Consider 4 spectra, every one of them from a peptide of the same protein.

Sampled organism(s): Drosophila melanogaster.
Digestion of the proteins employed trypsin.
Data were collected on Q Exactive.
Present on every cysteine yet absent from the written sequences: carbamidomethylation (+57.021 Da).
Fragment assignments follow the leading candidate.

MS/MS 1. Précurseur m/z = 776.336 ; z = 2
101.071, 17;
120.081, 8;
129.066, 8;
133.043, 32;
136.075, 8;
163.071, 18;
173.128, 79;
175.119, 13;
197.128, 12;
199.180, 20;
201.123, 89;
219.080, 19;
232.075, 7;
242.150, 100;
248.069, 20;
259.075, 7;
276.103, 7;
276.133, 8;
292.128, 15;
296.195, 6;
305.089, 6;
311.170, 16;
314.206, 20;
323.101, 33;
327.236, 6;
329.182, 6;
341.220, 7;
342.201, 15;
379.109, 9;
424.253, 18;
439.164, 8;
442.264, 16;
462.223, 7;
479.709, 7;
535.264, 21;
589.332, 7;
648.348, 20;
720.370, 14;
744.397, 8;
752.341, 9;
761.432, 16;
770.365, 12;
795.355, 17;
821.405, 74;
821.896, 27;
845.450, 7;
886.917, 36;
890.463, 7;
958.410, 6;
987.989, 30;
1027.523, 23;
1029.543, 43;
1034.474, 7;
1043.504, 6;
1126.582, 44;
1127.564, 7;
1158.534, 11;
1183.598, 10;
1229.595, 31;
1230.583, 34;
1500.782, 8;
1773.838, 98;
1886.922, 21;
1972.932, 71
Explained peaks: Q immonium at 101.071 | F immonium at 120.081 | C(cam) immonium at 133.043 | Y immonium at 136.075 | y2 at 163.071 | a2 at 173.128 | b2 at 201.123 | b3-H2O at 296.195 | y3-H2O at 305.089 | b3 at 314.206 | y3 at 323.101 | VIQ internal at 341.220 | M(ox)AC internal at 379.109 | b4-H2O at 424.253 | YQM(ox) internal at 439.164 | b4 at 442.264 | b5 at 589.332 | b6 at 720.370 | b9 at 1158.534
Hits:
1. TVIQFMYQM(ox)ACSG, probable
2. TVIQFM(ox)YQMACSG, unlikely
Likely also present: GALISIMGNQISDHEIISLCR (3+), giving b2 at 129.066 | y1 at 175.119 | b3 at 242.150 | y4 at 535.264 | y5 at 648.348 | y6 at 761.432 | y10 at 1229.595

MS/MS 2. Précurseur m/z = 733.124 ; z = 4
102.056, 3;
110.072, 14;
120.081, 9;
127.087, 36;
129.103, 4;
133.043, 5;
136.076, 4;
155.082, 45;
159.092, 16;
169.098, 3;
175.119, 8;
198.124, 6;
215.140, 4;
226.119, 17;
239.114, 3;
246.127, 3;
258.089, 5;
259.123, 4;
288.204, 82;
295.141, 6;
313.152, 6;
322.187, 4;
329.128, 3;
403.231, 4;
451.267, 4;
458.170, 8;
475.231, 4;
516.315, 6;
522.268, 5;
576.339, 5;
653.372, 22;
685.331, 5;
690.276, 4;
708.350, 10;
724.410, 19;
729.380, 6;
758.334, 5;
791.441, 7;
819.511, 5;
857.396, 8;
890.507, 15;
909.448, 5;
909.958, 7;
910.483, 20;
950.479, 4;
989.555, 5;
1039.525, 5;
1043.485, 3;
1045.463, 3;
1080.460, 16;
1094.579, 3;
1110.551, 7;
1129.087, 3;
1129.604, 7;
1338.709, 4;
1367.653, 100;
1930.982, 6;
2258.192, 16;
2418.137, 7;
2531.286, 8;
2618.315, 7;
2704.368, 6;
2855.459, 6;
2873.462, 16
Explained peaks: E immonium at 102.056 | H immonium at 110.072 | a2 at 127.087 | C(cam) immonium at 133.043 | b2 at 155.082 | W immonium at 159.092 | PA internal at 169.098 | y1 at 175.119 | a3 at 198.124 | TL internal at 215.140 | b3 at 226.119 | HT internal at 239.114 | PC internal at 258.089 | y2 at 288.204 | b4-H2O at 295.141 | b4 at 313.152 | AHL internal at 322.187 | PCA internal at 329.128 | y3 at 403.231 | HTLV internal at 451.267 | PCAE internal at 458.170 | y4 at 516.315 | y5 at 653.372 | y6 at 724.410 | y19+++ at 729.380 | y15++ at 909.448 | y7 at 910.483 | y8 at 1039.525 | b12-H2O at 1094.579 | y9 at 1110.551 | y20++ at 1129.087 | y11 at 1367.653 | y16 at 1930.982 | y24 at 2704.368 | y26-NH3 at 2855.459
Hits:
1. GPASSCLAAAILHTLVPCAEWAHLDIR, confident

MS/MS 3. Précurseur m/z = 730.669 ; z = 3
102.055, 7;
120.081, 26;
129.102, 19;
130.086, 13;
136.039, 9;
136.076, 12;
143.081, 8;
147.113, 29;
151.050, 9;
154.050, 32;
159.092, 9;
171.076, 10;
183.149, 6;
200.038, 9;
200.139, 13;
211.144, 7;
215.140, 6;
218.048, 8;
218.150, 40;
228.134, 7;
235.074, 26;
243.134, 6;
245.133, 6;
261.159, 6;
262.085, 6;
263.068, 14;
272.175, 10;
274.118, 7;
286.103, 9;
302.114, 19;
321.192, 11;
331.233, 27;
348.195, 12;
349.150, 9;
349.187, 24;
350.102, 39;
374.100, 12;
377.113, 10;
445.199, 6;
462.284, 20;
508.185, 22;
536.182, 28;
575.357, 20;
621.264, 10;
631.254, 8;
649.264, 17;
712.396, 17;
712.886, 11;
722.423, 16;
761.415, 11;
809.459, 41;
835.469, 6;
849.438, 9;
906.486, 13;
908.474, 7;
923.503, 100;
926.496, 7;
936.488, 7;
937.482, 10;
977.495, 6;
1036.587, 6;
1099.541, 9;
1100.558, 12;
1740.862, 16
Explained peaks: E immonium at 102.055 | F immonium at 120.081 | y1-H2O at 129.102 | y1-NH3 at 130.086 | y1 at 147.113 | W immonium at 159.092 | b2-CH4SO at 171.076 | y2-H2O at 200.139 | IE-CO internal at 215.140 | y2 at 218.150 | NL internal at 228.134 | b2 at 235.074 | IE internal at 243.134 | LM internal at 245.133 | FL internal at 261.159 | M(ox)N internal at 262.085 | M(ox)D internal at 263.068 | DW-CO internal at 274.118 | b3-CH4SO at 286.103 | DW internal at 302.114 | y3 at 331.233 | NSF internal at 349.150 | b3 at 350.102 | DM(ox)N internal at 377.113 | a4 at 508.185 | b4 at 536.182 | y5 at 575.357 | b5-H2O at 631.254 | b5 at 649.264 | y6 at 722.423 | y7 at 809.459 | y8 at 923.503 | y9 at 1036.587
Hits:
1. SM(ox)DWIEDM(ox)NLNSFLMIAK, confident

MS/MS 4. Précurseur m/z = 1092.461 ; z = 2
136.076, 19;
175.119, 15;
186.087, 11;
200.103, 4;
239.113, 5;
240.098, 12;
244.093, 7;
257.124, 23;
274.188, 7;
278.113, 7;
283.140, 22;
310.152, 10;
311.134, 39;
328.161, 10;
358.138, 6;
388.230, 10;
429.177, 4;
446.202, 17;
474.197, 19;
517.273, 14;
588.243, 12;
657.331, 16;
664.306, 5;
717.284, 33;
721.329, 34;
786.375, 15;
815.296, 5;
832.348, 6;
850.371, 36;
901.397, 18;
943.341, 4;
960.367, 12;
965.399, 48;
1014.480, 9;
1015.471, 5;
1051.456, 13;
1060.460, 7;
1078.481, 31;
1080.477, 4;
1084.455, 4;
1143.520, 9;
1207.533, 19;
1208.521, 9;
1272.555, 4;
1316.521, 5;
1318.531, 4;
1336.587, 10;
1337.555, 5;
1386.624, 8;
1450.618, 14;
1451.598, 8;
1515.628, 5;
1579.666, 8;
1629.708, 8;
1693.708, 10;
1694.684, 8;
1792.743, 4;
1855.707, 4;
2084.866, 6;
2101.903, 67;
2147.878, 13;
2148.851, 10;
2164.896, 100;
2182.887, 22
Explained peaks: Y immonium at 136.076 | y1 at 175.119 | b2 at 186.087 | GAA internal at 200.103 | b3-H2O at 239.113 | b3-NH3 at 240.098 | NE internal at 244.093 | b3 at 257.124 | y2 at 274.188 | YN internal at 278.113 | b4-H2O at 310.152 | b4-NH3 at 311.134 | b4 at 328.161 | NEN internal at 358.138 | y3 at 388.230 | b5-NH3 at 474.197 | y4 at 517.273 | b6-NH3 at 588.243 | y6-CH4SO at 657.331 | y5 at 664.306 | b7-NH3 at 717.284 | y6 at 721.329 | y7-CH4SO at 786.375 | y7 at 850.371 | y8-CH4SO at 901.397 | b9-NH3 at 960.367 | y8 at 965.399 | y9-CH4SO at 1014.480 | y9-H2O at 1060.460 | y9 at 1078.481 | y10-CH4SO at 1143.520 | y10 at 1207.533 | y12 at 1450.618 | y13 at 1579.666 | y14-CH4SO at 1629.708 | y14 at 1693.708
Hits:
1. QGAAYNENEELDEGM(ox)ENVR, confident

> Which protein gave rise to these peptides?
Cytosol aminopeptidase (loopin-1, Q7K2S9).

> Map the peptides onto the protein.
QGAAYNENEELDEGMENVR (110-128), SMDWIEDMNLNSFLMIAK (242-259), GPASSCLAAAILHTLVPCAEWAHLDIR (462-488), TVIQFMYQMACSG (514-526).

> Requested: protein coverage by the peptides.
A total of 77 of 526 residues (15%).